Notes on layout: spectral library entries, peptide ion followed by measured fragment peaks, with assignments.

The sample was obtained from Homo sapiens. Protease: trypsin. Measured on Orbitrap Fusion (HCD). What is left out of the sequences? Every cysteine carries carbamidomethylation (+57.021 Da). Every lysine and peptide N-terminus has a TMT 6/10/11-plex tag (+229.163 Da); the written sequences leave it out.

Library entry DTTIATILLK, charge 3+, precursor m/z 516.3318
155.082 5 int. AT-18
158.117 1
173.092 2 int. AT
173.454 3
173.464 2
187.144 5 int. TI-28
199.181 6 int. IL-28
215.139 3 int. TI
227.175 4 int. IL
230.170 6 whole tag
240.170 2
268.166 4
301.726 1 y(3)^2+
321.687 4
330.692 3
345.196 1 b(1)
359.248 1 y(1)-17
366.211 6
375.273 3
376.275 74 y(1)
393.732 3
402.738 1
407.227 1
407.729 20
416.734 8
446.244 3 b(2)
450.274 13
464.271 5
488.357 4
489.360 100 y(2)
503.266 2
519.297 1 a(3)
529.282 8 b(3)-18
546.286 1
547.293 30 b(3)
584.434 1 y(3)-18
601.442 3
602.444 71 y(3)
616.349 2
632.383 4 a(4)
642.366 3 b(4)-18
659.376 2
660.377 39 b(4)
703.417 1 a(5)
715.528 10 y(4)
730.412 2
731.414 39 b(5)
734.466 2
788.434 8
804.469 3 a(6)
813.450 3
814.452 67 b(6)-18
816.576 6 y(5)
831.460 3
832.462 52 b(6)
901.520 1
917.551 2 a(7)
927.536 12 b(7)-18
945.546 12 b(7)
1058.632 3 b(8)
Estimated probability: 99%

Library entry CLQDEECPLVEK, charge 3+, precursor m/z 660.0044
102.055 13 imm E
110.071 11
133.043 28 imm C(cam)
136.075 7
173.452 8
173.461 27
175.119 8
183.149 29 int. PL-28
211.144 20 int. PL
215.139 8
230.170 36 whole tag
241.082 6
244.092 5 int. QD
245.077 8 int. DE
248.181 23
316.175 5
343.254 5
371.175 6 int. CPL
373.689 4
376.275 49 y(1)
390.202 10 b(1)
407.764 18 y(5)^2+
487.307 8 y(2)-18
502.732 5
503.285 19 b(2)
505.319 100 y(2)
542.969 10
543.336 4
555.801 8
571.367 7
604.387 81 y(3)
631.344 36 b(3)
639.360 24
646.406 18
650.141 4
653.382 7
654.710 5
655.065 6
655.403 9
683.377 6
684.450 6
686.393 6
717.472 26 y(4)
746.371 44 b(4)
755.483 9
778.205 5
788.438 12
814.524 85 y(5)
828.472 6
847.419 6 a(5)
862.488 5
870.474 6
875.414 45 b(5)
911.737 4
912.036 6
912.512 5
974.558 7 y(6)
976.459 14 a(6)
986.444 4 b(6)-18
1004.456 75 b(6)
1073.477 15
1136.489 22 a(7)
1164.486 53 b(7)
1928.246 5
Estimated probability: 99%

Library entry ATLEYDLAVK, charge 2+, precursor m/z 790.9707
110.071 5
136.076 8 imm Y
173.150 8
173.460 12
175.156 4
176.160 5
230.170 100 whole tag
248.181 9
273.212 15 a(1)
301.207 36 b(1)
331.217 4
343.254 5
359.213 10
360.281 6
374.261 7 a(2)
376.276 98 y(1)
402.255 32 b(2)
475.344 39 y(2)
487.344 9 a(3)
515.339 27 b(3)
522.275 5
546.382 33 y(3)
589.387 9
616.387 10 a(4)
644.382 53 b(4)
659.466 70 y(4)
692.399 6
702.474 6
759.401 16
765.363 24
768.957 10
769.457 10
774.493 25 y(5)
779.452 5 a(5)
781.452 6
781.960 38 p-18^2+
782.941 12
807.446 19 b(5)
815.556 13
878.446 11
889.500 6
922.473 99 b(6)
930.583 5
937.557 40 y(6)
991.529 7
1035.558 37 b(7)
1045.587 5
1066.598 26 y(7)
1105.576 9
1106.593 62 b(8)
1179.685 21 y(8)
1204.653 8
1205.662 36 b(9)
1223.671 6
1238.643 4
1280.730 23 y(9)
1351.765 18
1405.778 6
1406.774 8
1408.783 7
1421.780 8
1422.792 42
1423.799 69
1425.808 70
Estimated probability: 99%

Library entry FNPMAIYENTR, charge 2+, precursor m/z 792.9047
110.071 4
136.076 13 imm Y
158.092 6 y(1)-17
173.149 6
173.460 12
175.119 28 y(1)
176.160 5
186.153 4
188.159 5
216.098 4 int. NT
230.170 92 whole tag
248.181 12
259.140 7 y(2)-17
276.166 7 y(2)
300.137 4 int. PMA
343.254 6
345.197 4
349.244 27 a(1)
356.157 5
373.183 9 y(3)-17
376.276 12
377.238 47 b(1)
390.209 24 y(3)
395.710 8
463.286 19 a(2)
491.281 74 b(2)
519.251 5 y(4)
529.328 4
588.333 7 b(3)
648.262 4
665.290 4 y(5)-17
669.912 3
682.317 15 y(5)
691.382 7 a(4)
719.376 21 b(4)
762.417 9 a(5)
770.892 7
783.900 9 p-18^2+
784.395 37 p-17^2+
790.412 53 b(5)
795.399 15 y(6)
866.437 23 y(7)
875.500 6 a(6)
883.528 4
903.497 45 b(6)
997.476 9 y(8)
1000.031 4
1036.516 4
1066.561 16 b(7)
1077.504 7 y(9)-17
1094.530 100 y(9)
1108.994 7
1191.548 8 y(10)-17
1195.601 17 b(8)
1208.573 60 y(10)
1219.542 8
1309.642 6 b(9)
1355.642 25
1410.673 8
1412.662 8
1426.677 25
1427.680 59
1429.689 67
1430.688 77
Estimated probability: 99%

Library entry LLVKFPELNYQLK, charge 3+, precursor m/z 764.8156
120.081 24 imm F
136.075 11 imm Y
173.458 35
230.170 70 whole tag
248.181 12
315.260 11 a(1)
343.254 31 b(1)
372.708 12
376.275 78 y(1)
422.243 11
456.337 21 b(2)
456.836 25 b(4)^2+
477.322 32
489.359 41 y(2)
516.372 19
530.371 52 b(5)^2+
555.407 14 b(3)
574.301 15
578.372 50
617.419 25 y(3)
629.422 16
643.417 46 b(7)^2+
645.340 46
667.890 18
688.418 10
699.960 20 b(8)^2+
706.435 29
725.404 67
744.410 40
756.982 39 b(9)^2+
758.810 15 p-18^3+
759.142 44 p-17^3+
780.482 26 y(4)
781.945 29
817.459 15
825.020 13
832.467 11
832.972 14
834.502 16
838.516 13 b(10)^2+
839.014 18 b(10)^2+ 13C
843.484 15
869.518 19 y(10)^2+
889.488 37
894.526 24 y(5)
902.543 17 b(11)^2+
903.042 30 b(11)^2+ 13C
912.665 10 b(4)
919.052 15 y(11)^2+
919.557 20 y(11)^2+ 13C
939.024 21
975.599 17 y(12)^2+
976.097 23 y(12)^2+ 13C
996.049 16
1002.540 10
1007.608 19 y(6)
1030.559 11
1032.136 14
1039.554 11
1067.657 33
1068.156 100
1233.705 44 y(8)
1380.781 12 y(9)
1381.781 13 y(9) 13C
Estimated probability: 99%